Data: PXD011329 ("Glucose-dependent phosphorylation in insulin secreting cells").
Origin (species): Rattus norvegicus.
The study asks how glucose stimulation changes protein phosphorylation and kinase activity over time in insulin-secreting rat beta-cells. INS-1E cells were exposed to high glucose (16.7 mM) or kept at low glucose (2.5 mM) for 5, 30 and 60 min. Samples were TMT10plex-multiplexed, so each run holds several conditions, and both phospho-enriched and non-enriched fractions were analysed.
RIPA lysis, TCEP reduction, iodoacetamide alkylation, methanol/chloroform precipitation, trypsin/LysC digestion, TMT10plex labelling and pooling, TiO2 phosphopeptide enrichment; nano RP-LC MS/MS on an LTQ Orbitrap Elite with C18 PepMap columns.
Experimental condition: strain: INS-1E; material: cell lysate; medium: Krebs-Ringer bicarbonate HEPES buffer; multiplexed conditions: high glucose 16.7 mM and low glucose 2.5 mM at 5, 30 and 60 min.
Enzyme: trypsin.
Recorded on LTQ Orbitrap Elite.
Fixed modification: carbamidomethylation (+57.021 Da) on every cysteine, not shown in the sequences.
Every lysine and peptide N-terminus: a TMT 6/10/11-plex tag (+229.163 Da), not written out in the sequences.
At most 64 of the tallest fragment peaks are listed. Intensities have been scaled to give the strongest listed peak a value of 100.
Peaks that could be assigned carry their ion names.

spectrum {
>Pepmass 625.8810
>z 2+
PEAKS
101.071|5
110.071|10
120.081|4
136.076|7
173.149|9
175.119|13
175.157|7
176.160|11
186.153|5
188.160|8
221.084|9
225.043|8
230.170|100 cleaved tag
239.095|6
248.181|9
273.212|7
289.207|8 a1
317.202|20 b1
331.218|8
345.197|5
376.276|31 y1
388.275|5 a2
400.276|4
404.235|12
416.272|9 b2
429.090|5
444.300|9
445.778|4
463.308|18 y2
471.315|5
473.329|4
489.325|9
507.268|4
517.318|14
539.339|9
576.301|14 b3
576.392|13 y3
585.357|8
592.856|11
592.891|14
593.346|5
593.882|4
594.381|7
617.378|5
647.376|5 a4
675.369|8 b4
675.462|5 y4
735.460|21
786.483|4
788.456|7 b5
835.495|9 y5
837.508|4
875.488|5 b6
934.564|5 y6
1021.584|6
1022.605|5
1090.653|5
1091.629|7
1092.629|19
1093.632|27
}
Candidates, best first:
1. SVCVLSK	99%
Modified residues: only the fixed ones | Theoretical neutral mass: 1249.7470 Da | Protein match: AVL9 cell migration associated (Avl9, A0ABK0LC07) | Protein positions: 117-123 | Taxon: Rattus norvegicus | Precursor neutral mass: 1249.747 Da | Residues whose order the peaks leave open: none